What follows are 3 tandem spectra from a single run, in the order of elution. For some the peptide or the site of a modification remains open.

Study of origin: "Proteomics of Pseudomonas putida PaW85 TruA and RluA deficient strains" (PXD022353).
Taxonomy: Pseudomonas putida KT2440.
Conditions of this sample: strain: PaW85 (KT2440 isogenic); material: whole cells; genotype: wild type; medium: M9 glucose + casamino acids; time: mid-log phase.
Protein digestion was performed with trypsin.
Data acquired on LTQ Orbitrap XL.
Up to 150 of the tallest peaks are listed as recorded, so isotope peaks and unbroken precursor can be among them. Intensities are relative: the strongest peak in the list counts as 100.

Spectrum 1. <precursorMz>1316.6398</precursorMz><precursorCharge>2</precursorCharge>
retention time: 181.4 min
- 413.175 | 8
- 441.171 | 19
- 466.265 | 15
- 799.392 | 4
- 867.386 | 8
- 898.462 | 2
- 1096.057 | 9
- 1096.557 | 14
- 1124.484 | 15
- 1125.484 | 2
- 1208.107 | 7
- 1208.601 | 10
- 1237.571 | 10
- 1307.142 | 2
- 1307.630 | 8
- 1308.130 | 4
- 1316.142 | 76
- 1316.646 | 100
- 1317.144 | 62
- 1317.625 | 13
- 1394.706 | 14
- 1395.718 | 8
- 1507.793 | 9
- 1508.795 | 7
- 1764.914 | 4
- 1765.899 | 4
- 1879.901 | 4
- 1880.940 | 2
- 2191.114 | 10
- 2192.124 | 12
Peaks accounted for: none
Candidate sequences: unidentified

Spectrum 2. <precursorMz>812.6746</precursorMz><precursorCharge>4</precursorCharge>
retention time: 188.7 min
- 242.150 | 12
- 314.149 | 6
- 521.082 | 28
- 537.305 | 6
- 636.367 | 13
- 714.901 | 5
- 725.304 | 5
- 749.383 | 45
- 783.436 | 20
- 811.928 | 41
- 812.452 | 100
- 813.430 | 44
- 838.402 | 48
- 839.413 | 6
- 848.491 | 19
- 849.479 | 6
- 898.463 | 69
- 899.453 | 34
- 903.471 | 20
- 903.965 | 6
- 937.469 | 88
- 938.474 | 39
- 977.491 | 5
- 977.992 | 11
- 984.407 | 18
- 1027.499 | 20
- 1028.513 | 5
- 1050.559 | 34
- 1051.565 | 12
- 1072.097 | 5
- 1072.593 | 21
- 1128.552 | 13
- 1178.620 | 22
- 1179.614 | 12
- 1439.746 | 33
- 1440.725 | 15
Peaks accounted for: none
Candidate sequences: no reliable match

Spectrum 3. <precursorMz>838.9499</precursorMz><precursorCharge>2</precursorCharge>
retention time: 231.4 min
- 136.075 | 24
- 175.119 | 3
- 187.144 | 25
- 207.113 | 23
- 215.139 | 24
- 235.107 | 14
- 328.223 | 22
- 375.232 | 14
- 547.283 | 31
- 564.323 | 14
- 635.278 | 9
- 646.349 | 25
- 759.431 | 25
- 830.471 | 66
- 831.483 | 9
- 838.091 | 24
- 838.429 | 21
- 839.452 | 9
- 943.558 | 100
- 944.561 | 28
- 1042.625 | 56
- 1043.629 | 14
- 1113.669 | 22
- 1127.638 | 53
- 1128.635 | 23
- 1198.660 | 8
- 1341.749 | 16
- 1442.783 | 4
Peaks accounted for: 175.119 -> y(1); 375.232 -> y(3); 547.283 -> y(5); 646.349 -> y(6); 759.431 -> y(7); 830.471 -> y(8); 943.558 -> y(9); 1042.625 -> y(10); 1113.669 -> y(11); 1341.749 -> y(14); 1442.783 -> y(15); 235.107 -> b(2); 635.278 -> b(7); 207.113 -> a(2); 136.075 -> immonium Y; 944.561 -> y(9) isotope; 1043.629 -> y(10) isotope
Candidate sequences:
  AYTGGNAVIALVGDLSR 99%
From protein: Predicted Zn-dependent peptidases (PP_5113, Q88CR7)